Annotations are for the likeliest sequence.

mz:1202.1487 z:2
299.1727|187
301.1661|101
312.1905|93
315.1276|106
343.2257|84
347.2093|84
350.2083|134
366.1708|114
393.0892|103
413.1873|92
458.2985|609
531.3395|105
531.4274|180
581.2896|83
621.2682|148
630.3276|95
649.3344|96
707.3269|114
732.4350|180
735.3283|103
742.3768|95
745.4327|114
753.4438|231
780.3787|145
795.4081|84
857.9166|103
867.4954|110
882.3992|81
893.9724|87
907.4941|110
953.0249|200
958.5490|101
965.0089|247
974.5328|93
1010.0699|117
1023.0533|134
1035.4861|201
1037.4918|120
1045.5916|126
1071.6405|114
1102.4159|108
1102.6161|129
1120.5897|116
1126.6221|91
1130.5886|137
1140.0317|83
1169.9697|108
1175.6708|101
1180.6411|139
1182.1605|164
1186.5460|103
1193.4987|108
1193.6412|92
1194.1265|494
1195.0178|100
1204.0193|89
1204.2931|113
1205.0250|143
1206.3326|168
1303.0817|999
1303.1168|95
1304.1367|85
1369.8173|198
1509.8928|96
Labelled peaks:
  458.30 y4
  958.55 y9
  1071.64 y10 +L
  753.44 y14++
  867.50 y16++ +VE
  953.02 y18++ +GN
  315.13 b3 +AEN
  1035.49 b10
  1120.59 b22-NH3++
  1193.64 precursor-NH3++
  299.17 internal NAI
  312.19 internal PTL
Plausible peptides:
  AENAIGNVEHPVTLNITTAPTLK [0.90]
Theoretical neutral mass: 2402.2805 Da | Share of listed intensity explained: 23% | Bond coverage: 8 of 22 | Source protein: Ig-like domain-containing protein (XAT740_LOCUS46702, A0A816A7B5) | Location: 535-557 | Order taken from the database: A1-N3, A4-I5, G6-N7, V8-E9, P11-T13, N15-A19, P20-K23

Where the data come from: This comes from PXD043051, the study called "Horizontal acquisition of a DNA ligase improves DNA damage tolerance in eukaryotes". Organism of origin: Adineta vaga. Experimental condition: material: whole animal soluble protein extract. Peptides were generated by digestion with trypsin. The data come from timsTOF Pro.